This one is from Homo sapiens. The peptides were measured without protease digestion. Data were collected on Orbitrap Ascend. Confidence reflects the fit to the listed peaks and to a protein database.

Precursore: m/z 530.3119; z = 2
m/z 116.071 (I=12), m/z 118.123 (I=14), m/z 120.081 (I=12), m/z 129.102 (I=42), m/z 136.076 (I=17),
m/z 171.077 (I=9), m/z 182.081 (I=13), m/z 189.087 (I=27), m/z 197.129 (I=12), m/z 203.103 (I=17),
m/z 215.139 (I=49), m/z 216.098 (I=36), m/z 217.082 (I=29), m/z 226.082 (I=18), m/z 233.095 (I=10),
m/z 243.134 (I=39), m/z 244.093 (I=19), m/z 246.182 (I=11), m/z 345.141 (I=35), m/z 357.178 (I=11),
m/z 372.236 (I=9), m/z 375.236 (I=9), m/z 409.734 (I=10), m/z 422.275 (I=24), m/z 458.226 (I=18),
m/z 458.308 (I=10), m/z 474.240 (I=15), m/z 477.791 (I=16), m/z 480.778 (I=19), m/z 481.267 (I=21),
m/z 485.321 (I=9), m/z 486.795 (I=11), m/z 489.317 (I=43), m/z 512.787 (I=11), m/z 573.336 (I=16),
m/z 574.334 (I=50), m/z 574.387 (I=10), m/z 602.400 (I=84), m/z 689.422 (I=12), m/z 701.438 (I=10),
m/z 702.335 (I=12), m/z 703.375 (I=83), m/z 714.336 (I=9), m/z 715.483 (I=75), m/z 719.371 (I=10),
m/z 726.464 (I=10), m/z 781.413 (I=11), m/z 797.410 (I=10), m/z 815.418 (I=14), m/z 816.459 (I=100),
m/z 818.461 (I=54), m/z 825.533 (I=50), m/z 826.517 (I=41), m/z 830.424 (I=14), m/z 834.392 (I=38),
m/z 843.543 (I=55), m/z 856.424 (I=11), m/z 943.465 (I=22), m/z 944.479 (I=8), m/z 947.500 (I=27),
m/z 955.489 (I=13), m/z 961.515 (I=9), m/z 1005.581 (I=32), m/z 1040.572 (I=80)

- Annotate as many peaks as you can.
  a_2 (189.087), b_2 (217.082), y_2 (246.182), b_3 (345.141), SRK internal (372.236), y_7 2+ (422.275), b_4 (458.226), y_8-H2O 2+ (477.791), LSRK internal (485.321), y_8 2+ (486.795), y_4 (489.317), y_5 (602.400), y_6 (715.483), b_7-NH3 (797.410), y_7-H2O (825.533), y_7-NH3 (826.517), y_7 (843.543)

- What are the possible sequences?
  SEQLLSRKV
Match probability: 0.99
Looks chimeric with: LEEDKSLKV, charge 2, m/z 530.80; its peaks: b_2 (243.134), y_6 (689.422), b_6 (702.335), b_7 (815.418), y_7 (818.461), y_8 (947.500)